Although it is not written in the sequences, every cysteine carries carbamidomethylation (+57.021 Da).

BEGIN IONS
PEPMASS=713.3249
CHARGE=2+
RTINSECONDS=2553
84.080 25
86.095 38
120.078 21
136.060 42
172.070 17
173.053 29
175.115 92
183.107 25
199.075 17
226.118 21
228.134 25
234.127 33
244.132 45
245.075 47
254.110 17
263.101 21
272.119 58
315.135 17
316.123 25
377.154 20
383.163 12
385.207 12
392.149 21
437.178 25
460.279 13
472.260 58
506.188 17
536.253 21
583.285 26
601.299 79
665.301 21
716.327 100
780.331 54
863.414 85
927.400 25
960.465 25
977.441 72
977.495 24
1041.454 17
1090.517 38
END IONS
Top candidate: GDVLNFDEVM(ox)DR
Certainty: very high, 99%
Formula: C59H92N16O23S | Theoretical neutral mass: 1424.6242 Da | Explained intensity: 58% | Cleavages seen: 9 of 11
Fragment matches: 175.12 y1 +R, 437.18 y3 +M(ox)D, 536.25 y4 +V, 665.30 y5 +E, 780.33 y6 +D, 927.40 y7 +F, 1041.45 y8 +N, 173.05 b2 +GD, 272.12 b3 +V, 385.21 b4 +L, 601.30 y5-CH4SO, 716.33 y6-CH4SO, 977.44 y8-CH4SO, 1090.52 y9-CH4SO, 254.11 b3-H2O, 244.13 a3, 392.15 int(FDE), 506.19 int(NFDE), 86.10 immonium L/I, 120.08 immonium F

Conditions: Proteins were digested with trypsin.